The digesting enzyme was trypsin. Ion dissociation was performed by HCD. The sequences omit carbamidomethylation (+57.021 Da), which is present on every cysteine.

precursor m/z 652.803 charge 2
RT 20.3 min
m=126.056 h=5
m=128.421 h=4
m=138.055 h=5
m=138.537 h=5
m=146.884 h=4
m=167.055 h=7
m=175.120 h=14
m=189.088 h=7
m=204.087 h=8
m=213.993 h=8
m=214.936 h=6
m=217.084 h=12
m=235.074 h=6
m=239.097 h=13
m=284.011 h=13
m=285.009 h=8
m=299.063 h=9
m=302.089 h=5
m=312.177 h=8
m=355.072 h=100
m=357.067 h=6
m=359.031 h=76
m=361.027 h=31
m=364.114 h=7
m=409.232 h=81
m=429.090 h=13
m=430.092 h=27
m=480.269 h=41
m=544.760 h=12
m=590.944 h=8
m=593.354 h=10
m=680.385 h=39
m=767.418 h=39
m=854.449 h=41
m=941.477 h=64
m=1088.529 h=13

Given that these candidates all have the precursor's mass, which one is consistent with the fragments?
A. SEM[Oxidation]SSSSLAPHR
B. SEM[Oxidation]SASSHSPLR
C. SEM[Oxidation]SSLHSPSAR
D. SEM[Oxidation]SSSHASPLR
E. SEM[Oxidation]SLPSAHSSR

The answer is SEM[Oxidation]SSSSLAPHR, option A. The number of matched b and y ions is 13 for A, 7 for B, 8 for C, 9 for D and 7 for E.

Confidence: secure, 99%
Explained peaks: 409.232 y3, 941.477 y9, 480.269 y4, 854.449 y8, 767.418 y7, 680.385 y6, 175.120 y1, 1088.529 y10, 217.084 b2, 544.760 y10^2+, 593.354 y5, 312.177 y2, 189.088 a2, 364.114 b3, 235.074 internal M[Oxidation]S